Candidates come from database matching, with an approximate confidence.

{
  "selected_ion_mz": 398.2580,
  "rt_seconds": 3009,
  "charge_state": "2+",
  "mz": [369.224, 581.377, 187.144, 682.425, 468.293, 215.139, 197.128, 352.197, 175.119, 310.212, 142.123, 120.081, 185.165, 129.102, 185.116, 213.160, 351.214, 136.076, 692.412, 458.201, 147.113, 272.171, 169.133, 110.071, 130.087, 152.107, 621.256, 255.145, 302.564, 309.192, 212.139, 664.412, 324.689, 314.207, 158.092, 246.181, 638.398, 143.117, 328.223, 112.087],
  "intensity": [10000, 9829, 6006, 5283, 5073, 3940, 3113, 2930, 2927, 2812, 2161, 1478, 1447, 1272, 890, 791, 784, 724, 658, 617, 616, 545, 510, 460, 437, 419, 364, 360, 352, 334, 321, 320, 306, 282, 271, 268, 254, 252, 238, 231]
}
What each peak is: 175.119 -> y1; 272.171 -> y2; 369.224 -> y3; 468.293 -> y4; 581.377 -> y5; 682.425 -> y6; 215.139 -> b2; 328.223 -> b3; 158.092 -> y1-NH3; 255.145 -> y2-NH3; 351.214 -> y3-H2O; 352.197 -> y3-NH3; 664.412 -> y6-H2O; 197.128 -> b2-H2O; 310.212 -> b3-H2O; 187.144 -> a2; 185.165 -> int(LV-CO); 213.160 -> int(LV); 314.207 -> int(TLV); 112.087 -> Imm-R-NH3
Peptide: ITLVPPR
Confidence: high, 99%
Calculated mass: 794.5014 Da | Backbone bonds with an ion: 6 of 6 | Measured neutral mass: 794.501 Da | Residues the ladder does not order: none

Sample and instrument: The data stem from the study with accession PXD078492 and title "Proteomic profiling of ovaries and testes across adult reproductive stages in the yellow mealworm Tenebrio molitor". The sample was prepared from Tenebrio molitor. Gonad proteins digested to peptides; EASY-nLC 1200 with C18 trap and 15 cm analytical column, 120-min gradient, Q Exactive HF, data-dependent acquisition. The sample: material: ovary; time: 1 days post-eclosion. Proteolytic enzyme: trypsin. The instrument was Q Exactive HF, and the fragmentation method was HCD.